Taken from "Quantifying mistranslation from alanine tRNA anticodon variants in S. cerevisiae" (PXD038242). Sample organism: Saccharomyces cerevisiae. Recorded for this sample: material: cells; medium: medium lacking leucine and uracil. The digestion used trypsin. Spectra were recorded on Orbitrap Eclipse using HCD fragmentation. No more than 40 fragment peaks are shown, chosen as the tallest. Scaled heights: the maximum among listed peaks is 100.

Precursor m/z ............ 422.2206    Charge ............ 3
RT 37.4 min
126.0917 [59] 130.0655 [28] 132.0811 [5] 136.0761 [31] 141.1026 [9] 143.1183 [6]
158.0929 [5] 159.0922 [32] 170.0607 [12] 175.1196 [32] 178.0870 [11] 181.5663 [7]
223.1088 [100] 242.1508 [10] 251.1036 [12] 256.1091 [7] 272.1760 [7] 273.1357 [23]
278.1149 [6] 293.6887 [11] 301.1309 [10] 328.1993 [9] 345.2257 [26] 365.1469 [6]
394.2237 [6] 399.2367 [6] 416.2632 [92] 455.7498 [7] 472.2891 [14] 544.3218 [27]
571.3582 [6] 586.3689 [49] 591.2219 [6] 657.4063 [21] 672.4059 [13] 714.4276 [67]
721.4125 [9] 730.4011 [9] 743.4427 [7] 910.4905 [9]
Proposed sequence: SYNWGAK[Acetyl]AK[Acetyl]R
Match probability: 90%
PTMs: acetylation on K7 and acetylation on K9
Elemental formula: C57H85N17O16
Precursor error: +3.1 ppm
Share of listed intensity explained: 76%
Precursor neutral mass: 1263.640 Da
Fragment ions:
- y1 +R, 175.12
- y2 +K[Acetyl], 345.23
- y3 +A, 416.26
- y4 +K[Acetyl], 586.37
- y4 2+, 293.69
- y5 +A, 657.41
- y6 +G, 714.43
- b2 +SY, 251.10
- b3 +N, 365.15
- y1-NH3, 158.09
- y2-NH3, 328.20
- y3-NH3, 399.24
- b5-NH3, 591.22
- a2, 223.11
- internal-AK[Acetyl], 242.15
- internal-NW-CO, 273.14
- internal-YN, 278.11
- internal-NW, 301.13
- K(ac)-NH3 immonium, 126.09
- Y immonium, 136.08
- K(ac) immonium, 143.12
- W immonium, 159.09